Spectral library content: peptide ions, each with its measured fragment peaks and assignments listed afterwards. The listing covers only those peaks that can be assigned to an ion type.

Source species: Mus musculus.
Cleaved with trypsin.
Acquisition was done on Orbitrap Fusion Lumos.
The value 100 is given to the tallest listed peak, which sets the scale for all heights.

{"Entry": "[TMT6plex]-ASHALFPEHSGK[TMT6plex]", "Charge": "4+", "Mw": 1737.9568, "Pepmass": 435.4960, "mz": [110.071, 120.081, 230.170, 254.149, 298.671, 301.207, 355.213, 360.244, 376.276, 388.239, 433.297, 497.303, 520.329, 525.298, 596.335, 639.377, 657.388, 883.483], "ab": [76, 11, 90, 12, 43, 24, 20, 14, 32, 61, 40, 89, 74, 100, 20, 24, 34, 14], "assignment": ["immonium H", "immonium F", "cleaved tag", "b3-H2O++", "b4++", "b1+", "b5++", "a2+", "y1+", "b2+", "y2+", "a3+", "y3+", "b3+", "b4+", "y4-H2O+", "y4+", "y6+"]}
Assignment confidence: 99%

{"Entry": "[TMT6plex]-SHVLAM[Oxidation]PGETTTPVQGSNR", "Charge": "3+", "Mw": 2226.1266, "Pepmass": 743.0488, "mz": [155.081, 175.118, 227.634, 230.170, 284.124, 317.202, 325.186, 426.266, 433.215, 436.251, 454.261, 525.334, 553.329, 561.274, 666.414, 737.367, 737.451, 757.395, 820.488, 858.444, 884.486, 959.491, 963.537, 1060.538, 1343.652], "ab": [19, 25, 10, 34, 24, 17, 10, 10, 14, 12, 100, 23, 100, 12, 89, 12, 91, 71, 20, 17, 39, 20, 11, 21, 28], "assignment": ["internal PG", "y1+", "b2++", "cleaved tag", "internal PGE", "b1+", "internal PVQ", "a2+", "y4+", "b2-H2O+", "b2+", "a3+", "b3+", "y5+", "b4+", "precursor-NH3+++", "b5+", "y7+", "b6-CH4SO+", "y8+", "b6+", "y9+", "b7-H2O+", "y10+", "y13+"]}
Assignment confidence: 99%

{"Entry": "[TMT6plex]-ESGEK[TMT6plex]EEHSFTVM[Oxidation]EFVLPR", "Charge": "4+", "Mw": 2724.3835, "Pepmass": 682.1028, "mz": [110.071, 120.080, 175.118, 230.170, 255.144, 272.171, 359.212, 385.255, 484.324, 631.393, 632.309, 742.425, 760.435, 809.908, 843.471, 907.470, 942.539, 989.566, 1043.588, 1118.608, 1190.660, 1219.656, 1247.651, 1356.715, 1384.710, 1443.747, 1453.731, 1471.741, 1600.801, 1701.847, 1719.859], "ab": [25, 8, 13, 19, 19, 17, 5, 12, 17, 27, 5, 5, 27, 5, 31, 8, 9, 17, 14, 42, 6, 32, 100, 25, 56, 18, 35, 33, 8, 31, 11], "assignment": ["immonium H", "immonium F", "y1+", "cleaved tag", "y2-NH3+", "y2+", "b1+", "y3+", "y4+", "y5+", "b4+", "y6-H2O+", "y6+", "b10++", "y7-CH4SO+", "y7+", "y8-CH4SO+", "b5+", "y9-CH4SO+", "b6+", "y10-CH4SO+", "a7+", "b7+", "a8+", "b8+", "a9+", "b9-H2O+", "b9+", "b10-H2O+", "b11-H2O+", "b11+"]}
Assignment confidence: 99%

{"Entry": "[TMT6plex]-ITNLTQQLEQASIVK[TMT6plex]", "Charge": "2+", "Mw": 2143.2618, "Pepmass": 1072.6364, "mz": [216.097, 230.170, 315.258, 343.253, 376.275, 444.301, 475.344, 558.344, 588.427, 671.428, 675.461, 746.499, 754.466, 772.477, 874.555, 900.535, 1003.603, 1028.591], "ab": [13, 100, 30, 21, 42, 23, 35, 42, 18, 23, 23, 15, 14, 23, 22, 22, 15, 40], "assignment": ["internal TN", "cleaved tag", "a1+", "b1+", "y1+", "b2+", "y2+", "b3+", "y3+", "b4+", "y4+", "y5+", "b5-H2O+", "b5+", "y6+", "b6+", "y7+", "b7+"]}
Assignment confidence: 99%

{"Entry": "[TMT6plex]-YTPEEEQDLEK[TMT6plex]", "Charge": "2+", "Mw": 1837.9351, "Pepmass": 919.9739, "mz": [199.107, 227.103, 230.170, 365.238, 376.275, 393.233, 466.286, 494.280, 505.319, 618.402, 720.377, 733.428, 849.419, 861.491, 910.968, 978.460, 990.530, 1221.545, 1248.612, 1345.664, 1446.717], "ab": [9, 10, 100, 30, 32, 44, 16, 45, 21, 29, 11, 9, 10, 13, 17, 8, 14, 20, 9, 34, 15], "assignment": ["internal TP", "internal PE", "cleaved tag", "a1+", "y1+", "b1+", "a2+", "b2+", "y2+", "y3+", "b4+", "y4+", "b5+", "y5+", "precursor-H2O++", "b6+", "y6+", "b8+", "y8+", "y9+", "y10+"]}
Assignment confidence: 99%

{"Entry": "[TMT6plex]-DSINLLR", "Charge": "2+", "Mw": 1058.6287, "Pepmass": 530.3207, "mz": [112.087, 158.092, 175.119, 230.170, 271.176, 315.166, 345.197, 401.287, 404.235, 432.229, 517.319, 545.313, 631.360, 659.355, 715.445, 744.444, 772.439], "ab": [9, 21, 100, 27, 10, 4, 15, 5, 6, 20, 9, 26, 10, 92, 50, 15, 36], "assignment": ["immonium R-NH3", "y1-NH3+", "y1+", "cleaved tag", "y2-NH3+", "internal SIN", "b1+", "y3+", "a2+", "b2+", "a3+", "b3+", "a4+", "b4+", "y6+", "a5+", "b5+"]}
Assignment confidence: 99%